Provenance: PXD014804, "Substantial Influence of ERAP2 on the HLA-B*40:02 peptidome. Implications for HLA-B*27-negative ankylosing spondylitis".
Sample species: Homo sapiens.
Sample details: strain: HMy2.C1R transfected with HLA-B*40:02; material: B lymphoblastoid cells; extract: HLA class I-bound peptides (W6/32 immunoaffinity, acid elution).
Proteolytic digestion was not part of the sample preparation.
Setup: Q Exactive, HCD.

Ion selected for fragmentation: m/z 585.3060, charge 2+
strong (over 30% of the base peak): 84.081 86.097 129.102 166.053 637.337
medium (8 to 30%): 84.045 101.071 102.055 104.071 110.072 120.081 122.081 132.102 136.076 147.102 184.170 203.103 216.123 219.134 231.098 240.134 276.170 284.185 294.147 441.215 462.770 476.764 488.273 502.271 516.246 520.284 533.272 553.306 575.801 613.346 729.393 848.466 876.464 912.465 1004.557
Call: KEFQPVFKM[Oxidation]
Assignment confidence: 99%
Monoisotopic mass: 1168.5951 Da | Bonds covered: 5 of 8 | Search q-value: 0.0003 | Protein: HEAT repeat-containing protein 3 (HEATR3, Q7Z4Q2) | Residues: 631-639 | Order not shown by the fragments: K1-E2, F3-Q4, P5-V6
Fragment ions:
| m/z | ion |
|---|---|
| 84.081 | imm. K-NH3 |
| 166.053 | y1 |
| 637.337 | y5 |
| 553.306 | precursor-CH4SO^2 |
| 120.081 | imm. F |
| 876.464 | b7 |
| 240.134 | b2-H2O |
| 294.147 | y2 |
| 441.215 | y3 |
| 729.393 | b6 |
| 912.465 | y7 |
| 516.246 | b4-NH3 |
| 102.055 | imm. E |
| 1004.557 | b8 |
| 84.045 | imm. E-H2O |
| 848.466 | a7 |
| 101.071 | imm. Q |
| 533.272 | b4 |